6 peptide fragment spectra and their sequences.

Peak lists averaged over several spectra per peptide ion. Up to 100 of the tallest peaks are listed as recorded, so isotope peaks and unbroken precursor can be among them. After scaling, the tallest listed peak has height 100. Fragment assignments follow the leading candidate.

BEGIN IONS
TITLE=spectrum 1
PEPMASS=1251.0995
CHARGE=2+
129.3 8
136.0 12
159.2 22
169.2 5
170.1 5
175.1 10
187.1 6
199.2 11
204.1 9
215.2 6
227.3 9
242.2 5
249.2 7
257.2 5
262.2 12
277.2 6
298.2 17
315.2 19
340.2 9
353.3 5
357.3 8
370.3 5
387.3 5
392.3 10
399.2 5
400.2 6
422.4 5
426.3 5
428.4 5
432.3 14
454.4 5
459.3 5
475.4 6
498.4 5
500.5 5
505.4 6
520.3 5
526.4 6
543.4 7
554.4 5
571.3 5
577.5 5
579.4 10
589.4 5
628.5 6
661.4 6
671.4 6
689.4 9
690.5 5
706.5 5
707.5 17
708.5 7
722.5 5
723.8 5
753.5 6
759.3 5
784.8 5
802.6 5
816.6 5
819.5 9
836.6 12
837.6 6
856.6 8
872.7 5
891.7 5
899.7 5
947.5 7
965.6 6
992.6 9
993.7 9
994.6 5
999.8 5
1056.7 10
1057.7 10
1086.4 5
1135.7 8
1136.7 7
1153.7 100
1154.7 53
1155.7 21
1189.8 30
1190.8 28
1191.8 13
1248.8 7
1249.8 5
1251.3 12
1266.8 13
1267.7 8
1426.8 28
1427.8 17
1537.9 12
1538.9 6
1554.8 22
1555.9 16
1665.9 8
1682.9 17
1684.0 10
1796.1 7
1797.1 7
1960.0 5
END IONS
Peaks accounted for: 136.0 imm(Y); 175.1 y_1; 262.2 y_2; 298.2 b_2-NH3; 315.2 b_2; 357.3 y_3-H2O; 428.4 b_3; 432.3 y_4; 526.4 b_4-NH3; 543.4 b_4; 577.5 y_10(2+); 579.4 y_5; 689.4 b_5-NH3; 706.5 b_5; 707.5 y_6; 708.5 y_6 iso1; 819.5 b_6; 836.6 y_7; 837.6 y_7 iso1; 947.5 b_7; 1056.7 y_9; 1135.7 y_10-H2O; 1136.7 y_10-H2O iso1; 1153.7 y_10; 1154.7 y_10 iso1; 1248.8 y_11-H2O; 1266.8 y_11; 1267.7 y_11 iso1; 1426.8 y_12; 1537.9 y_13-NH3; 1538.9 y_13-NH3 iso1; 1554.8 y_13; 1555.9 y_13 iso1; 1665.9 b_13; 1682.9 y_14; 1684.0 y_14 iso1; 1796.1 y_15; 1797.1 y_15 iso1
Match: WQLDYLQQC[+57.0215]LPGYEQFGISR
Conf.: firm
Alternative assignments: none found
Mods: carbamidomethylation on C9; Matched intensity: 54%; Stretches of unproven order: W1-Q2, G12-Y13, G17-I18

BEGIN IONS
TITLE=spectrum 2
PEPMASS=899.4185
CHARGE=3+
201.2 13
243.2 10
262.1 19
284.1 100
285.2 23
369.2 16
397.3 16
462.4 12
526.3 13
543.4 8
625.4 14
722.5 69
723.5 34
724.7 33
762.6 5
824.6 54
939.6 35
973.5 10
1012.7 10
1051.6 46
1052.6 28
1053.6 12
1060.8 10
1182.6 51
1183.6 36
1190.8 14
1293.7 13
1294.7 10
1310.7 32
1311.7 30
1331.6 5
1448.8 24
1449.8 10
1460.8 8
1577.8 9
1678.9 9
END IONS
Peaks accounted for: 262.1 y_2; 284.1 b_2-NH3; 397.3 b_3-NH3; 462.4 y_4; 526.3 b_4-NH3 or y_9(2+); 543.4 b_4; 625.4 y_5; 722.5 y_6; 723.5 y_6 iso1; 1051.6 y_9; 1052.6 y_9 iso1; 1182.6 y_10; 1183.6 y_10 iso1; 1293.7 y_11-NH3; 1294.7 y_11-NH3 iso1; 1310.7 y_11; 1311.7 y_11 iso1
Match: WNIENFNTTEHQMLDTPYLSSR
Conf.: good
Alternative assignments: none found
Mods: none; Matched intensity: 63%; Stretches of unproven order: W1-E4, N5-H11, L14-T16, L19-S20, S21-R22

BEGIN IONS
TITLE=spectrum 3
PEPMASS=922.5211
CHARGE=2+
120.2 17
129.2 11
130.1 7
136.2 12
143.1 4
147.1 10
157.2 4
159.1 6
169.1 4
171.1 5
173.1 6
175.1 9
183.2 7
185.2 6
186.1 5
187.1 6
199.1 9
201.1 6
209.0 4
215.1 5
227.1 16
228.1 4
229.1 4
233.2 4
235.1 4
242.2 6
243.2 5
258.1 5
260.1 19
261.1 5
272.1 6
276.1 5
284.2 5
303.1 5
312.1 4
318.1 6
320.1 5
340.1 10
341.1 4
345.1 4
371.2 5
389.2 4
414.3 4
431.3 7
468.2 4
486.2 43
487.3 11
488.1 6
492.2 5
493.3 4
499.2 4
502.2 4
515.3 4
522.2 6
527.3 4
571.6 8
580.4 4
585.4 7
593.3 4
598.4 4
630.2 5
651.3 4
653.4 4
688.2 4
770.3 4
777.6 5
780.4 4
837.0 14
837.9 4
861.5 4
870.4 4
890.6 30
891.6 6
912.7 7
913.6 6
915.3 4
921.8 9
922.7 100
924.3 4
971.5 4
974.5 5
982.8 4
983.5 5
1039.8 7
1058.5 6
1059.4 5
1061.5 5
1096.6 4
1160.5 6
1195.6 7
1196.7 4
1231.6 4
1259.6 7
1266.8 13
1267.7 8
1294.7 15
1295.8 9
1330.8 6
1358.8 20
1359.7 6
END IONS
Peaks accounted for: 147.1 y_1; 242.2 y_2-H2O; 260.1 y_2; 303.1 b_2-NH3; 320.1 b_2; 371.2 y_3-H2O; 468.2 y_4-H2O; 486.2 y_4; 487.3 y_4 iso1; 585.4 y_5; 651.3 b_5; 861.5 b_7; 870.4 y_8; 974.5 b_8; 983.5 y_9; 1061.5 b_9; 1096.6 y_10; 1160.5 b_10; 1259.6 b_11; 1358.8 b_12; 1359.7 b_12 iso1
Match: YRPSM[+15.9949]PILSVVVPELK
Conf.: firm
Alternative assignments: none found
Mods: oxidation on M5; Matched intensity: 24%; Stretches of unproven order: Y1-R2, P3-M5, P13-E14

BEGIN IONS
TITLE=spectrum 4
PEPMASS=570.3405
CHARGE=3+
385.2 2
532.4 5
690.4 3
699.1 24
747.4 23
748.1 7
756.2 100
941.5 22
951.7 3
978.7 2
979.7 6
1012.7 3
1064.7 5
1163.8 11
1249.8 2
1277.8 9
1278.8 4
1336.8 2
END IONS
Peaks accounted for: 532.4 y_5; 699.1 y_13(2+); 747.4 y_14-NH3(2+) or y_14-H2O(2+); 756.2 y_14(2+); 1064.7 b_10
Match: VVNGNTILRPIIANSK
Conf.: good
Alternative assignments: none found
Mods: none; Matched intensity: 67%; Stretches of unproven order: G4-P10, I12-K16

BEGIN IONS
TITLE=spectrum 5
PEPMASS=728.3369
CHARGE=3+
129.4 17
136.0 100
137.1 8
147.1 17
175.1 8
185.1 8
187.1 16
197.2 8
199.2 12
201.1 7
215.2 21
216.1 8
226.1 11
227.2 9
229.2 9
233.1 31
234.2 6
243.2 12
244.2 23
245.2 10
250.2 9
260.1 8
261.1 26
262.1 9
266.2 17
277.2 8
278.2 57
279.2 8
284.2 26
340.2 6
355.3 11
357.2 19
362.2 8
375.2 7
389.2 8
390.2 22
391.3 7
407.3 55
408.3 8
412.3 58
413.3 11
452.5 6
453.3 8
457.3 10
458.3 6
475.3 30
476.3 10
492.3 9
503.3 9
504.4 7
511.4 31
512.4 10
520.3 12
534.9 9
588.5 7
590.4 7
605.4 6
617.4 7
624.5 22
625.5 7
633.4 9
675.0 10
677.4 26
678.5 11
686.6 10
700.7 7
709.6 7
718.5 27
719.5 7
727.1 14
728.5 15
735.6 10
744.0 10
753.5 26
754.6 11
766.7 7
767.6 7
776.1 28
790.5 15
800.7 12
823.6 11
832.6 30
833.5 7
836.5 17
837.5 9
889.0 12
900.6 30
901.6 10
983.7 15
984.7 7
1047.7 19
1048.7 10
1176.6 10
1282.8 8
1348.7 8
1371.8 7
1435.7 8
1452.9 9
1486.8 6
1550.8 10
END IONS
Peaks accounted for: 136.0 imm(Y); 147.1 y_1; 250.2 a_2; 260.1 b_2-H2O; 261.1 b_2-NH3; 278.2 b_2; 284.2 y_2; 355.3 y_3; 389.2 b_3-H2O; 390.2 b_3-NH3; 391.3 b_3-NH3 iso1; 407.3 b_3; 408.3 b_3 iso1; 412.3 y_4; 413.3 y_4 iso1; 492.3 a_4; 503.3 b_4-NH3; 511.4 y_5; 512.4 y_5 iso1; 520.3 b_4; 624.5 y_6; 625.5 y_6 iso1; 633.4 b_5; 675.0 y_12(2+); 709.6 y_13-H2O(2+); 718.5 y_13(2+); 753.5 y_7; 754.6 y_7 iso1; 776.1 y_14(2+); 823.6 y_15-H2O(2+); 832.6 y_15(2+); 889.0 y_16(2+); 900.6 y_8; 901.6 y_8 iso1; 1047.7 y_9; 1048.7 y_9 iso1; 1176.6 y_10; 1348.7 y_12; 1435.7 y_13; 1550.8 y_14
Match: YNEILDSGDEFM[+15.9949]ELVGAHK
Conf.: firm
Alternative assignments: none found
Mods: oxidation on M12; Matched intensity: 55%; Stretches of unproven order: Y1-N2, G8-D9

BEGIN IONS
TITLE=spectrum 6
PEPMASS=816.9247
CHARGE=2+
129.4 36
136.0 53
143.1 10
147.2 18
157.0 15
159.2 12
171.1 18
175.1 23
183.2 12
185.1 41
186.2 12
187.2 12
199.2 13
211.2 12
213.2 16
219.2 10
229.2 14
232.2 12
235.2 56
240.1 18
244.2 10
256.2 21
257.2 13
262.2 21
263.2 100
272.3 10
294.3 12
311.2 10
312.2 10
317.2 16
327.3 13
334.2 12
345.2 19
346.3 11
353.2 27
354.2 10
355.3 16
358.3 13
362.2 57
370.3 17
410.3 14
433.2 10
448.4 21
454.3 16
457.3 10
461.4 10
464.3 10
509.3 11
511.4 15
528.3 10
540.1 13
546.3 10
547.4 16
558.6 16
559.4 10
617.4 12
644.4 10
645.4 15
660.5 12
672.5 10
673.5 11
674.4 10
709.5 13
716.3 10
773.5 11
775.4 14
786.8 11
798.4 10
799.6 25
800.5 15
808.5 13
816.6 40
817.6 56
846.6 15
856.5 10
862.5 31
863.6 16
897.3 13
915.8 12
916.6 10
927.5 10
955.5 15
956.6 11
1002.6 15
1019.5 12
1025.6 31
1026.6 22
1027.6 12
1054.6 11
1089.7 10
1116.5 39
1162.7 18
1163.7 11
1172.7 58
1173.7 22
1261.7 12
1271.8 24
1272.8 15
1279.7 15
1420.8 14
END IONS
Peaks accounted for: 136.0 imm(Y); 147.2 y_1; 235.2 a_2; 263.2 b_2; 317.2 y_3; 334.2 a_3; 362.2 b_3; 454.3 y_4; 461.4 b_4; 511.4 y_5; 674.4 y_6; 775.4 y_7; 862.5 y_8; 863.6 y_8 iso1; 1025.6 y_9; 1026.6 y_9 iso1; 1172.7 y_10; 1173.7 y_10 iso1; 1271.8 y_11; 1272.8 y_11 iso1
Match: VYVVFYSTYGHVAK
Conf.: firm
Alternative assignments: none found
Mods: none; Matched intensity: 33%; Stretches of unproven order: V1-Y2, V12-A13

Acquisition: Sample origin: Zea mays. Tandem mass spectra were obtained by HCD. Fragment masses are of low resolution, good to about 0.5 m/z.